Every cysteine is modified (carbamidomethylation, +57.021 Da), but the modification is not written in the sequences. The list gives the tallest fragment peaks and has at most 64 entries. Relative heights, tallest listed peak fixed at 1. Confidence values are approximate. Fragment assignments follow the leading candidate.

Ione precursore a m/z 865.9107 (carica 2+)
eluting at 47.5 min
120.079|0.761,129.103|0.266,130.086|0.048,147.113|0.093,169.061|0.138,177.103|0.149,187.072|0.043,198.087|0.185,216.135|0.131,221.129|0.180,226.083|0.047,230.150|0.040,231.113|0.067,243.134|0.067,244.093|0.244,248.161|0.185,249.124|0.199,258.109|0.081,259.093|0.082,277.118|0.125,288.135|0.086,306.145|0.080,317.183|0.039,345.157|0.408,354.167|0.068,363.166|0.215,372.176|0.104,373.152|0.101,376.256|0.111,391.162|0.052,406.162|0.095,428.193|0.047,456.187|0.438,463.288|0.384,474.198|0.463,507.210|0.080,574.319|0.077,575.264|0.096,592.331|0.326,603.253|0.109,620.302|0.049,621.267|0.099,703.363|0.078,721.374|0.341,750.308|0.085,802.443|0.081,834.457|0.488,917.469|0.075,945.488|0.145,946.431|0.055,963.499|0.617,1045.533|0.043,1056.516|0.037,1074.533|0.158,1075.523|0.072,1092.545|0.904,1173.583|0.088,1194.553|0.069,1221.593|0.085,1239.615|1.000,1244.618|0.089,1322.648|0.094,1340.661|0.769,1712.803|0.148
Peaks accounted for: 147.113: y1+, 248.161: y2+, 376.256: y3+, 463.288: y4+, 592.331: y5+, 721.374: y6+, 834.457: y7+, 963.499: y8+, 1092.545: y9+, 1239.615: y10+, 1340.661: y11+, 187.072: b2+, 244.093: b3+, 391.162: b4+, 129.103: y1-H2O+, 130.086: y1-NH3+, 230.150: y2-H2O+, 574.319: y5-H2O+, 703.363: y6-H2O+, 945.488: y8-H2O+, 1074.533: y9-H2O+, 1075.523: y9-NH3+, 1221.593: y10-H2O+, 1322.648: y11-H2O+, 169.061: b2-H2O+, 226.083: b3-H2O+, 373.152: b4-H2O+, 474.198: b5-H2O+, 621.267: b6-H2O+, 750.308: b7-H2O+, 363.166: a4+, 216.135: internal SK, 221.129: internal FT-CO, 231.113: internal FT-H2O, 243.134: internal EL, 249.124: internal FT, 259.093: internal EE, 277.118: internal FE, 288.135: internal GFT-H2O, 306.145: internal GFT, 317.183: internal SKT, 354.167: internal EEL-H2O, 372.176: internal EEL, 406.162: internal FEE, 507.210: internal TFEE, 120.079: immonium F
Ranking:
#1 EGGFTFEELEESKTK 0.99
Modified residues: none
Elemental formula: C76H115N17O29
Calculated monoisotopic mass: 1729.8047 Da
Mass error: +1.3 ppm
Matched intensity: 82%
Backbone bonds with an ion: 13 of 14
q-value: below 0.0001
Protein: Glutamate dehydrogenase (gluD, A0A0B7GUB4)
Precursor neutral mass: 1729.807 Da

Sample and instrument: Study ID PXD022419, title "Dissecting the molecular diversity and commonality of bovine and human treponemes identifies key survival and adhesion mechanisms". Conditions of this sample: organism: Treponema phagedenis; material: cell pellet. Protein cleavage by trypsin. The instrument was Q Exactive.